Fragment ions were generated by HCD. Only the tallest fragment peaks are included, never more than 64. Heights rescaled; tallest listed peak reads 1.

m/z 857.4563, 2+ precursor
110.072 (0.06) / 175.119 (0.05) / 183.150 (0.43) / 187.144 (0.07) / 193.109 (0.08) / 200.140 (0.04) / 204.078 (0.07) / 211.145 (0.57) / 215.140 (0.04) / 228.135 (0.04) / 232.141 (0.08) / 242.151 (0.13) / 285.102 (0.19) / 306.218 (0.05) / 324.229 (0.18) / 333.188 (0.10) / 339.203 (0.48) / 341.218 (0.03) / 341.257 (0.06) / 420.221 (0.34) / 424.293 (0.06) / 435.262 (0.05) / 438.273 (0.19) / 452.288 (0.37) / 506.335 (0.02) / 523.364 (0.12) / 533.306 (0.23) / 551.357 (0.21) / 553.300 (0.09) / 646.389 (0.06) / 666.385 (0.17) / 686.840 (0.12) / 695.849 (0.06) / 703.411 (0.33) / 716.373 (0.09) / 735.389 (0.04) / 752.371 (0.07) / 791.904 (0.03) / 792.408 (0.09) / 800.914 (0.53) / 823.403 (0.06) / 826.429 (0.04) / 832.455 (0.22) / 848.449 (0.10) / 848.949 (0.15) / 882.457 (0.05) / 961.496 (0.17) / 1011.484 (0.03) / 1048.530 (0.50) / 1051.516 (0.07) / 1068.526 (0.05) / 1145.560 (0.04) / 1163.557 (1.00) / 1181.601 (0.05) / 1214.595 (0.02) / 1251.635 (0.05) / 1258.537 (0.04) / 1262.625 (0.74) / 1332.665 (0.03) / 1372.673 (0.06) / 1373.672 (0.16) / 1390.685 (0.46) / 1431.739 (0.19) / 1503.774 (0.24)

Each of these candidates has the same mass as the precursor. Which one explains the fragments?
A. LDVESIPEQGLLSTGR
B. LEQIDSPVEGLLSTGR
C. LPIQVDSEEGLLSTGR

C
Matched b and y ions: 11 for A, 13 for B and 24 for C.

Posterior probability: 99%
Marked peaks: 175.119 y1; 183.150 a2; 200.140 internal-QV-CO; 211.145 b2; 228.135 internal-QV; 232.141 y2; 242.151 internal-IQ; 306.218 b3-H2O; 324.229 b3; 333.188 y3; 339.203 internal-PIQ; 341.218 internal-IQV; 420.221 y4; 424.293 a4; 435.262 b4-NH3; 438.273 internal-PIQV; 452.288 b4; 523.364 a5; 533.306 y5; 551.357 b5; 553.300 internal-PIQVD; 646.389 y6; 666.385 b6; 686.840 y13-H2O++; 695.849 y13++; 703.411 y7; 791.904 y15-H2O++; 792.408 y15-NH3++; 800.914 y15++; 832.455 y8; 848.449 precursor-H2O++; 848.949 precursor-NH3++; 882.457 b8; 961.496 y9; 1048.530 y10; 1068.526 b10; 1163.557 y11; 1181.601 b11; 1262.625 y12; 1372.673 y13-H2O; 1390.685 y13; 1503.774 y14